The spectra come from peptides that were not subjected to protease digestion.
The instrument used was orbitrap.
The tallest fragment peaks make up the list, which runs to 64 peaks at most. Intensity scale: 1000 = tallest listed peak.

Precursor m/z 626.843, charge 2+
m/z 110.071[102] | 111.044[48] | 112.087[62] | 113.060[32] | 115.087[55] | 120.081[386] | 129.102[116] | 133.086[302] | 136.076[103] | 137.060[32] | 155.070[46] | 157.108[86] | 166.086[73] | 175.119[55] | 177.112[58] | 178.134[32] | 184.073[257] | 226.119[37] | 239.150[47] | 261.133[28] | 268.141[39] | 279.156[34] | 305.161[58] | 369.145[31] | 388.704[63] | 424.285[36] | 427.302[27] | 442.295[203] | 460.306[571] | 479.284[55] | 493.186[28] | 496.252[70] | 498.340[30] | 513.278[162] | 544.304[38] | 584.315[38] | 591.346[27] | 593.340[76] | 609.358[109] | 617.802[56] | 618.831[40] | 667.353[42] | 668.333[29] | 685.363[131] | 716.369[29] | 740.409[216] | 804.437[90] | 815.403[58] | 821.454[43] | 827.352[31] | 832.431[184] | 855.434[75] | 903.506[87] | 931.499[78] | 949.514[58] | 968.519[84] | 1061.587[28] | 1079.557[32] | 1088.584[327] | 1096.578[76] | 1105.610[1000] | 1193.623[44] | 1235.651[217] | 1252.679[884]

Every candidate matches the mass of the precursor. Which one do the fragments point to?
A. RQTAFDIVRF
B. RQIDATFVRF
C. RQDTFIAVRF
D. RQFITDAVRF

B, namely RQIDATFVRF.

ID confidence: very high
Fragment matches: 112.087 is immonium R-NH3, 120.081 is immonium F, 166.086 is y1, 268.141 is b2-NH3, 305.161 is y2-NH3, 496.252 is b4-NH3, 513.278 is b4, 544.304 is b9(2+), 584.315 is b5, 667.353 is b6-H2O, 668.333 is b6-NH3, 685.363 is b6, 740.409 is y6, 804.437 is a7, 815.403 is b7-NH3, 832.431 is b7, 855.434 is y7, 903.506 is a8, 931.499 is b8, 968.519 is y8, 1079.557 is y9-NH3, 1096.578 is y9, 1252.679 is prec